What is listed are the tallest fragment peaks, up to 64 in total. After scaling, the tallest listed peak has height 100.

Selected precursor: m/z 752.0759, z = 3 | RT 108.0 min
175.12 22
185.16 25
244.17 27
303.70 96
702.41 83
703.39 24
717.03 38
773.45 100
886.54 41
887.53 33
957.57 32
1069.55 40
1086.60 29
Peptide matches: {"SFTGHLLGAAGGVEAIATIEAIR": 0.90}
Theoretical neutral mass: 2253.2117 Da; Intensity explained: 59%; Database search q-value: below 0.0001; Species: Streptococcus mutans; Precursor neutral mass: 2253.206 Da; Stretches of unproven order: S1-G12, T18-I22
Assignments:
- 175.12: y1
- 702.41: y6
- 773.45: y7
- 886.54: y8
- 957.57: y9
- 1069.55: b12
- 1086.60: y10

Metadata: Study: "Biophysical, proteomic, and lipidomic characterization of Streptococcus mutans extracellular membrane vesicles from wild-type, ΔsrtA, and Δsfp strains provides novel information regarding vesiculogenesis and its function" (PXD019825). Sample from Streptococcus mutans serotype C. The digesting enzyme was trypsin. The spectra were recorded on Q Exactive HF.